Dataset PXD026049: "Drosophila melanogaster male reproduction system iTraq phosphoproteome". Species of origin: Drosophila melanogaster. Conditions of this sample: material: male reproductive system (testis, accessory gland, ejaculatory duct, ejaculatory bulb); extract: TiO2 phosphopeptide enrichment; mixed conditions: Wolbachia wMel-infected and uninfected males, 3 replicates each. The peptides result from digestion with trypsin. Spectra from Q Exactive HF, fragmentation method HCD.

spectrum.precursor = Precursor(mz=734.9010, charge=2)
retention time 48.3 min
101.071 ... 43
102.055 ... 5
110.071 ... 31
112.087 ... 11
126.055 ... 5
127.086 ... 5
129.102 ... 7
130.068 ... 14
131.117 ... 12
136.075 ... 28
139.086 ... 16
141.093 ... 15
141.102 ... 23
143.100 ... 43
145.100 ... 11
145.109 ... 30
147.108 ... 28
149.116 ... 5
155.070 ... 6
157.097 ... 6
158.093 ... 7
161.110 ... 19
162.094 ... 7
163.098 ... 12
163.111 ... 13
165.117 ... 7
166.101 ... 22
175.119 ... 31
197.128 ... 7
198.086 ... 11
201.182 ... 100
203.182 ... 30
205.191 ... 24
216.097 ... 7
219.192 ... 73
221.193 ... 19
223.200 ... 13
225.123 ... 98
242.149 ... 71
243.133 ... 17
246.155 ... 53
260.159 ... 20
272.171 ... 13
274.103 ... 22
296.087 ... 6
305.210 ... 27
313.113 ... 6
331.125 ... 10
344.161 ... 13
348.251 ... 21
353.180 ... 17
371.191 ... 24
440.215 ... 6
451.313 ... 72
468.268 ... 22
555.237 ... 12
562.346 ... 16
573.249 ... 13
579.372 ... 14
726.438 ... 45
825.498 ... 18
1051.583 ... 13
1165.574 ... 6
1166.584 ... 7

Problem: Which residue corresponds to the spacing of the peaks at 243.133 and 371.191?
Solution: gap=128.058; residue=glutamine (Q); residue mass=128.059

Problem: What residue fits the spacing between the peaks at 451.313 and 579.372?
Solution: Here the gap is 128.059, a match for glutamine (Q) with its residue mass of 128.059.

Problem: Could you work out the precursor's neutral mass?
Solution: 1467.787 Da, i.e. (m/z − 1.00728) × 2.

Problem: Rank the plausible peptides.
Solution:
  (ac)-SLQSDAVFQK(itraq8) (prob. 99%)

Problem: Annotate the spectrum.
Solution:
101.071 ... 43 Imm-Q
102.055 ... 5 a1
110.071 ... 31 ?
112.087 ... 11 ?
126.055 ... 5 ?
127.086 ... 5 ?
129.102 ... 7 ?
130.068 ... 14 ?
131.117 ... 12 ?
136.075 ... 28 ?
139.086 ... 16 ?
141.093 ... 15 ?
141.102 ... 23 ?
143.100 ... 43 ?
145.100 ... 11 ?
145.109 ... 30 ?
147.108 ... 28 ?
149.116 ... 5 ?
155.070 ... 6 ?
157.097 ... 6 ?
158.093 ... 7 ?
161.110 ... 19 ?
162.094 ... 7 ?
163.098 ... 12 ?
163.111 ... 13 ?
165.117 ... 7 ?
166.101 ... 22 ?
175.119 ... 31 ?
197.128 ... 7 ?
198.086 ... 11 ?
201.182 ... 100 ?
203.182 ... 30 ?
205.191 ... 24 ?
216.097 ... 7 ?
219.192 ... 73 ?
221.193 ... 19 ?
223.200 ... 13 ?
225.123 ... 98 b2-H2O
242.149 ... 71 ?
243.133 ... 17 b2
246.155 ... 53 ?
260.159 ... 20 ?
272.171 ... 13 ?
274.103 ... 22 int. SDA
296.087 ... 6 ?
305.210 ... 27 cleaved tag
313.113 ... 6 int. QSD-H2O
331.125 ... 10 int. QSD
344.161 ... 13 ?
348.251 ... 21 ?
353.180 ... 17 b3-H2O
371.191 ... 24 b3
440.215 ... 6 b4-H2O
451.313 ... 72 y1
468.268 ... 22 ?
555.237 ... 12 b5-H2O
562.346 ... 16 y2-NH3
573.249 ... 13 b5
579.372 ... 14 y2
726.438 ... 45 y3
825.498 ... 18 y4
1051.583 ... 13 ?
1165.574 ... 6 ?
1166.584 ... 7 ?

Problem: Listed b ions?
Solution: b2, b3 and b5.

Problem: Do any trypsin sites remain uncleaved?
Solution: It has none.

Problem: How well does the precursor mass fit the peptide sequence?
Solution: Theoretical m/z 734.9011; mass error -0.1 ppm.

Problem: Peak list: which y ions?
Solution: y1, y2, y3 and y4.